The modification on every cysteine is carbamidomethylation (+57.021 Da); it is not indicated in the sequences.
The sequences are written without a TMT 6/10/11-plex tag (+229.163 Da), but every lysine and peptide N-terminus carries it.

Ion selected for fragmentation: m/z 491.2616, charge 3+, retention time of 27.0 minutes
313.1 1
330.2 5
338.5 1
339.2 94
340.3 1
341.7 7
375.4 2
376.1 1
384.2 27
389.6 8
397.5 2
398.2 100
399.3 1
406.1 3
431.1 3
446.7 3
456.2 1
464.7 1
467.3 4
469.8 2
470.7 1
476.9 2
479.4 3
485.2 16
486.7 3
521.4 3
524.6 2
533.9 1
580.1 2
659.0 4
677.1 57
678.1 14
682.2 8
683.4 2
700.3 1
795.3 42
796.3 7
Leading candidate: SNPPGIPSSGSSR
Certainty: 90%
Modifications: only the fixed ones
Theoretical neutral mass: 1470.7630 Da
Mass error: +0.0 ppm
Explained intensity: 82%
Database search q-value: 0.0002
Species: Mus musculus
Measured neutral mass: 1470.763 Da
Fragment matches: 398.2 b6(2+) | 339.2 y7(2+) | 677.1 y7 | 795.3 b6 | 485.2 p-H2O(3+) | 678.1 y7 13C | 682.2 b5 | 796.3 b6 13C | 330.2 y7-H2O(2+) | 431.1 b2 | 521.4 y11(2+) | 406.1 y4 | 446.7 b7(2+) | 580.1 y6 | 683.4 b5 13C

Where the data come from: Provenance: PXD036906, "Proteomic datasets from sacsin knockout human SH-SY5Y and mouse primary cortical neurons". The biological source of the sample is Mus musculus. Proteolytic enzyme: trypsin. Method used for fragmentation: CID. Low-resolution MS/MS; allow 0.5 m/z on fragment masses.